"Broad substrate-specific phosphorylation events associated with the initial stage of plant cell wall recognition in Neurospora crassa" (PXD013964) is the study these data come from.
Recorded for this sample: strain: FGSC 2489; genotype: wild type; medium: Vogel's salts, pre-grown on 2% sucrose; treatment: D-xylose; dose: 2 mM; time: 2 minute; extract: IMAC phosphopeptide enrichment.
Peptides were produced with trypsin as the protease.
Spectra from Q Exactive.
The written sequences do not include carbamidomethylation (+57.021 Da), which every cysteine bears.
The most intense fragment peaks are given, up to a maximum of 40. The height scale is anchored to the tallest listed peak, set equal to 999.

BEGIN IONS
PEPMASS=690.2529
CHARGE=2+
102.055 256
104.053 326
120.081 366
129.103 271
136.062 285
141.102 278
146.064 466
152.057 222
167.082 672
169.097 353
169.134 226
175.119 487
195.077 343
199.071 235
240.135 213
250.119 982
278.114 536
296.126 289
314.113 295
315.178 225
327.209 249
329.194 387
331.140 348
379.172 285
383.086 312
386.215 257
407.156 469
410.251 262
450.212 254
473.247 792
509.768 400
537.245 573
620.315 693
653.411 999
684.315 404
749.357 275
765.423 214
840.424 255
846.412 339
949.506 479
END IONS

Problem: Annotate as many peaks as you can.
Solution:
473.247: y5-CH4SO
620.315: y6-CH4SO
537.245: y5
175.119: y1
146.064: a1
684.315: y6
120.081: imm. F
846.412: y8-CH4SO
104.053: imm. M
379.172: y3
749.357: y7-CH4SO
386.215: y4-CH4SO
102.055: imm. E
450.212: y4
315.178: y3-CH4SO

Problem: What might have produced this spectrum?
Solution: (ac)-MES(ph)PEFSAGM(ox)R (0.99)

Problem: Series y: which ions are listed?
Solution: y1, y3, y4, y5 and y6.